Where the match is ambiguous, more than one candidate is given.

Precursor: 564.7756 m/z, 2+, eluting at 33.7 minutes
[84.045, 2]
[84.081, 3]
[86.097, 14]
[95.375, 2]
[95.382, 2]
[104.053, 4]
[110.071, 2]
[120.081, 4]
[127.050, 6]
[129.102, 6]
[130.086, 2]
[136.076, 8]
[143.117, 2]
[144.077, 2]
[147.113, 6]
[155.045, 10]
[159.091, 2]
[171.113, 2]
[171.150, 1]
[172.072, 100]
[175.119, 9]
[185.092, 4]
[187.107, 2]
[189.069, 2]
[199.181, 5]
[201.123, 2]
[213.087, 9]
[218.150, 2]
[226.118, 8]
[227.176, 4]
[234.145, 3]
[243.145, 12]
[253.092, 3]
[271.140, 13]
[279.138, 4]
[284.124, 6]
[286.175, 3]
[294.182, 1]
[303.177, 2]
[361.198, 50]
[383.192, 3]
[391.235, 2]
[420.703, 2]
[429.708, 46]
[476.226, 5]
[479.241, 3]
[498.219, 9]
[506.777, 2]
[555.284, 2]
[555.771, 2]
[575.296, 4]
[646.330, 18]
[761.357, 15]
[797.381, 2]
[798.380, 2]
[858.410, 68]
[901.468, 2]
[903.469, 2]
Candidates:
1) GNVPDAVDWR, probability 99%
Formula: C49H73N15O16 | Share of listed intensity explained: 77% | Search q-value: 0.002 | Protein: Uncharacterized protein (PSYICH_LOCUS2108, A0A9P0G7K0) | Protein positions: 111-120 | Termini: one end was not made by the enzyme
Assignments: 175.12 -> y1; 361.20 -> y2; 476.23 -> y3; 575.30 -> y4; 646.33 -> y5; 761.36 -> y6; 858.41 -> y7; 429.71 -> y7(2+); 479.24 -> y8(2+); 172.07 -> b2; 271.14 -> b3; 420.70 -> y7-H2O(2+); 155.05 -> b2-NH3; 144.08 -> a2; 243.15 -> a3; 555.77 -> parent-H2O(2+); 143.12 -> AV-CO internal; 171.11 -> AV internal; 185.09 -> PD-CO internal; 213.09 -> PD internal; 284.12 -> PDA internal; 383.19 -> VPDA internal; 498.22 -> PDAVD internal; 159.09 -> Imm-W

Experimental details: The biological source of the sample is Psylliodes chrysocephalus. Conditions of this sample: material: whole body, adult females (pool of 4). The protease here was trypsin. Run on Q Exactive, fragmented with HCD.